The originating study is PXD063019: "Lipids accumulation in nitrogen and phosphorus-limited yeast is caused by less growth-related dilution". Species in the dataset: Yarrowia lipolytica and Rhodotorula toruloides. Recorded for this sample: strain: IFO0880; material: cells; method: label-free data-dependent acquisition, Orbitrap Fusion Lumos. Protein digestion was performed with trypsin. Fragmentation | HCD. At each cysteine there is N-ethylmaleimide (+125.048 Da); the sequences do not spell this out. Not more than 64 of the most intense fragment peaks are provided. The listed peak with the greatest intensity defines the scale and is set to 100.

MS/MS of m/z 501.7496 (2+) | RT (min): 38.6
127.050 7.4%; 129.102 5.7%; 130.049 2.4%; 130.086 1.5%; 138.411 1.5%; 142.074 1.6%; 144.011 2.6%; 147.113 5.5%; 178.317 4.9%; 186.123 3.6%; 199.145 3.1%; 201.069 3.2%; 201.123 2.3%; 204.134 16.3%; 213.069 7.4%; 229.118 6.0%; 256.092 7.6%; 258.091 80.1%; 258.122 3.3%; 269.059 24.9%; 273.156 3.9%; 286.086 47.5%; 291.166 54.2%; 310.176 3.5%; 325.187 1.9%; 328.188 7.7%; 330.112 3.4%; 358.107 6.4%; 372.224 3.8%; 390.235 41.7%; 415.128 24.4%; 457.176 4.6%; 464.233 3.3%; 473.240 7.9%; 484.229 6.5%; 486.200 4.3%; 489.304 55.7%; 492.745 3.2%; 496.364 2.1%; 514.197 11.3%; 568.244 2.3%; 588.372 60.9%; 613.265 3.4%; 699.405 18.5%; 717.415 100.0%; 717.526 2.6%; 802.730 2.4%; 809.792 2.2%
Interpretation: GCEVVVSGK, high
PTMs: only the fixed ones; Precursor error: -0.5 ppm; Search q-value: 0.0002; Observed mass: 1001.485 Da
Labelled peaks: {"129.102": "y1-H2O", "130.086": "y1-NH3", "147.113": "y1", "186.123": "y2-H2O", "199.145": "int(VV)", "201.123": "int(EV-CO)", "204.134": "y2", "229.118": "int(EV)", "258.091": "a2", "273.156": "y3-H2O", "286.086": "b2", "291.166": "y3", "310.176": "int(EVV-H2O)", "328.188": "int(EVV)", "330.112": "int(CE-CO)", "358.107": "int(CE)", "372.224": "y4-H2O", "390.235": "y4", "415.128": "b3", "457.176": "int(CEV)", "464.233": "y8-H2O 2+", "473.240": "y8 2+", "486.200": "a4", "489.304": "y5", "492.745": "prec-H2O 2+", "514.197": "b4", "588.372": "y6", "613.265": "b5", "699.405": "y7-H2O", "717.415": "y7"}